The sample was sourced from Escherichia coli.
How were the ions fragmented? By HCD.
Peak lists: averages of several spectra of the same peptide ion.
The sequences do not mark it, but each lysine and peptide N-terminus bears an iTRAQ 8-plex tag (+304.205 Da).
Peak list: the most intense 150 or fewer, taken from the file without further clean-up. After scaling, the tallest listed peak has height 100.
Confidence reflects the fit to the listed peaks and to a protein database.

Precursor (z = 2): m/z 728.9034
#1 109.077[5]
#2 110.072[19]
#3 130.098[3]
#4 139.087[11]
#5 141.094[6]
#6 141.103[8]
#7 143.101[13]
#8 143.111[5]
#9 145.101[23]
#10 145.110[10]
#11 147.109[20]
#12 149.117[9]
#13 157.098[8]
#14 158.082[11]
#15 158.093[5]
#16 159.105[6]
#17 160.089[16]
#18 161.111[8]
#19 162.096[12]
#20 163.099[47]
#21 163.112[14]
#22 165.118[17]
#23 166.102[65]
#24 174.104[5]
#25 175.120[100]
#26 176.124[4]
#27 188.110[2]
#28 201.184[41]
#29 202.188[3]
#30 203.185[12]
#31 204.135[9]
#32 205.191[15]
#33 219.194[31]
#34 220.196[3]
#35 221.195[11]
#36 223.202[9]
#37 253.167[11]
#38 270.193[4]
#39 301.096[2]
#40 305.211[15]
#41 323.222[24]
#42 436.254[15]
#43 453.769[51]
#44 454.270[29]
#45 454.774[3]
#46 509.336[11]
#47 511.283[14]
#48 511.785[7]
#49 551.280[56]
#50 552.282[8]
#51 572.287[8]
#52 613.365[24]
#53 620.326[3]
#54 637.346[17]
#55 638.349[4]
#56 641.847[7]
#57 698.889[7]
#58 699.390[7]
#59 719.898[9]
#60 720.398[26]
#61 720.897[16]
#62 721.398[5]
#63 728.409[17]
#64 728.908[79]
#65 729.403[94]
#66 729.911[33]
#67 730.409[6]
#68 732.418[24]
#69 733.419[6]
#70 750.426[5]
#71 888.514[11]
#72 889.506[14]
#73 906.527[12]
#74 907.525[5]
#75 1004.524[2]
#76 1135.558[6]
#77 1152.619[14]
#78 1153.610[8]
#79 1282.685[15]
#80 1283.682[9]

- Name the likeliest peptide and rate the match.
  MN[Deamidated]IRPLHDR
Assignment confidence: 99%

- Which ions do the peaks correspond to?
  y_1+ = 175.12 | y_5+ = 637.35 | y_7+ = 906.53 | y_7++ = 453.77 | y_8++ = 511.28 | b_1+ = 436.25 | b_2+ = 551.28 | b_8+ = 1282.69 | b_8++ = 641.85 | y_1-NH3+ = 158.09 | y_5-NH3+ = 620.33 | y_7-H2O+ = 888.51 | y_7-NH3+ = 889.51 | y_8-NH3+ = 1004.52 | prec-H2O++ = 719.90 | prec-NH3++ = 720.40 | prec++ = 728.91 | H immonium = 110.07 | whole tag = 305.21 | y_1+ M+1 = 176.12 | y_7++ M+1 = 454.27 | y_7++ M+2 = 454.77 | y_8++ M+1 = 511.79 | b_2+ M+1 = 552.28 | y_5+ M+1 = 638.35 | prec-NH3++ M+1 = 720.90 | prec-NH3++ M+2 = 721.40 | prec++ M+1 = 729.40 | prec++ M+2 = 729.91 | prec++ M+3 = 730.41 | y_7+ M+1 = 907.53 | b_8+ M+1 = 1283.68

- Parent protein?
  Co-chaperonin GroES (groES, P0A6F9), residues 1 to 9.

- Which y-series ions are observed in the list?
  y1, y5, y7 and y8.